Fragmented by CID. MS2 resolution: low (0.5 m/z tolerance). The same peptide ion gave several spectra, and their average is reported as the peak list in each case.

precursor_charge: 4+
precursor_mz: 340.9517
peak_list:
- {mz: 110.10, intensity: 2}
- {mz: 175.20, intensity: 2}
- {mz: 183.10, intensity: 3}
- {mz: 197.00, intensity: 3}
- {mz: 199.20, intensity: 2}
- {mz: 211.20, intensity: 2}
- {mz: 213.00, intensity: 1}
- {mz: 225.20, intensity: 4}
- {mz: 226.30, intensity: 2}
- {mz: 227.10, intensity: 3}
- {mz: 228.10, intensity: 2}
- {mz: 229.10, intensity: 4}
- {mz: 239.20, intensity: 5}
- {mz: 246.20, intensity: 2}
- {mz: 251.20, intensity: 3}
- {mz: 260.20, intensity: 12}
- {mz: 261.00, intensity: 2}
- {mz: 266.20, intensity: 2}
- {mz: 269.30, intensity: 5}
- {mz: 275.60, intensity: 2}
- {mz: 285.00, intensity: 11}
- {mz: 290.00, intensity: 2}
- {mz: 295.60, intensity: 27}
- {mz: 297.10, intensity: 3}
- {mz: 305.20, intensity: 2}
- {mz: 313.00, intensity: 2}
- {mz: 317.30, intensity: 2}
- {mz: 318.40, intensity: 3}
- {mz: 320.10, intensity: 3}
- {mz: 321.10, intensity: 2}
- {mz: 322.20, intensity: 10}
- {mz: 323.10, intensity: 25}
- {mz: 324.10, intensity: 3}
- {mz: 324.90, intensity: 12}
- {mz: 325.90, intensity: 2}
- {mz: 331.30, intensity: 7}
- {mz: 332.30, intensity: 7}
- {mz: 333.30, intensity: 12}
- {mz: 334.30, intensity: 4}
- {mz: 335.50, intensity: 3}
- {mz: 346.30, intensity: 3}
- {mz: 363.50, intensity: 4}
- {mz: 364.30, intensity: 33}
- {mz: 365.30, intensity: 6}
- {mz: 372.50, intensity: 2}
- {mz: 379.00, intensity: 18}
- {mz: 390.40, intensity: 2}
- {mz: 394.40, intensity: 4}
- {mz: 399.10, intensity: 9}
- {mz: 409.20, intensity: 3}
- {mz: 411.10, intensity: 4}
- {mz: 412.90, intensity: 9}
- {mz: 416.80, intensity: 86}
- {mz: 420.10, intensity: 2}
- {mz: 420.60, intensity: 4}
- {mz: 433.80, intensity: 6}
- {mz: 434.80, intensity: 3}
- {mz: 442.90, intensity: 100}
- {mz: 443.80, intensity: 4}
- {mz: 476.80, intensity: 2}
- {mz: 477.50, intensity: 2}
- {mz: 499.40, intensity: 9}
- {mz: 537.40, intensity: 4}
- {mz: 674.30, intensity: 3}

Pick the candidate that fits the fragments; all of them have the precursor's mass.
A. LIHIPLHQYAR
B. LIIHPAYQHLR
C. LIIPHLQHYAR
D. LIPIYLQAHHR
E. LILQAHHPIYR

A, i.e. LIHIPLHQYAR.

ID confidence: 99%
Ions assigned: y1 (175.20); y3 (409.20); y4 (537.40); y5 (674.30); y6²⁺ (394.40); y7²⁺ (442.90); y7³⁺ (295.60); y8²⁺ (499.40); y8³⁺ (333.30); y9³⁺ (379.00); y10³⁺ (416.80); b2 (227.10); b3 (364.30); b7²⁺ (412.90); immonium H (110.10); b3+i (365.30)